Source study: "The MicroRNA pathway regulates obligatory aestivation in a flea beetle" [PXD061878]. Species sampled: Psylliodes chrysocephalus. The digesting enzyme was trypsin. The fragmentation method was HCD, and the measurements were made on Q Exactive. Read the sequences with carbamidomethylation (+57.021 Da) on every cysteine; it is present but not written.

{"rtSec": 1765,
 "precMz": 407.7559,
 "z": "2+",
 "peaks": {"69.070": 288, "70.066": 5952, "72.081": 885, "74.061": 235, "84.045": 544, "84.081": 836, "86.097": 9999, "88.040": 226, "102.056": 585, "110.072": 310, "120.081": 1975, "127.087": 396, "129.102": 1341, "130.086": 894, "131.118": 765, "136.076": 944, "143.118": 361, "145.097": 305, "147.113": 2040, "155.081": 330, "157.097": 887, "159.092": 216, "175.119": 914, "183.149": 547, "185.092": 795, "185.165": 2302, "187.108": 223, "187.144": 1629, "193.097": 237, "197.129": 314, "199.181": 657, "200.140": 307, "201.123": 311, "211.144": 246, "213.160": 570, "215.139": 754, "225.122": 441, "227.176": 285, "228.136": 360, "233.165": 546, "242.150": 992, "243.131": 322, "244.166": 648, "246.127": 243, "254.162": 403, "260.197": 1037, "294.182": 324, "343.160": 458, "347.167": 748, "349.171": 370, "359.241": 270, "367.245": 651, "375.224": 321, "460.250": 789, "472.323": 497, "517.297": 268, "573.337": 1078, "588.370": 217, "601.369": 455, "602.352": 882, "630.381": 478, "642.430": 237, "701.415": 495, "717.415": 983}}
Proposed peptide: IVNIDIK, 70% or IVDNILK, 20%
Annotation, taking the likeliest candidate: immonium V = 72.08, immonium K-NH3 = 84.08, immonium L/I = 86.10, immonium D = 88.04, y1-H2O = 129.10, y1-NH3 = 130.09, y1 = 147.11, a2 = 185.17, b2 = 213.16, y2 = 260.20, internal NID = 343.16, y3 = 375.22, y5 = 602.35, y6 = 701.42